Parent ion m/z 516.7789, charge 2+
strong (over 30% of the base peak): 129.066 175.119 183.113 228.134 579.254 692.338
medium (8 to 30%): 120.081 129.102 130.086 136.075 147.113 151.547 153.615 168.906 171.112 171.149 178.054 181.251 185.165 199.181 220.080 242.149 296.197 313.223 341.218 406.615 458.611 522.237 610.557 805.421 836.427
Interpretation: GAVLIGMSER
Reliability: 0.99
Modifications: none
Elemental formula: C43H77N13O14S
Theoretical neutral mass: 1031.5434 Da
Mass error: -0.1 ppm
Matched intensity: 52%
Cleavages seen: 6 of 9
Fragment assignments: [(129.066, "b2"), (171.112, "internal AV"), (175.119, "y1"), (228.134, "b3"), (313.223, "a4"), (341.218, "b4"), (522.237, "y4"), (579.254, "y5"), (692.338, "y6"), (805.421, "y7")]

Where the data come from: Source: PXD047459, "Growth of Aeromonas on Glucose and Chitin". Species listed for the study: Aeromonas bestiarum and Aeromonas rivuli. Two Aeromonas strains found in drinking water distribution systems were grown in biological triplicate shake flasks on M9 minimal medium with either glucose or amorphous chitin as the sole carbon (and, for chitin, nitrogen) source. Cell pellets and culture supernatants (secretome) were harvested at the growth plateau and analysed by label-free quantitative shotgun proteomics. The aim was to find the enzymes, transporters and pathways used to degrade and use chitin. The peptides result from digestion with trypsin. Spectra were acquired by HCD fragmentation; the instrument was Q Exactive HF.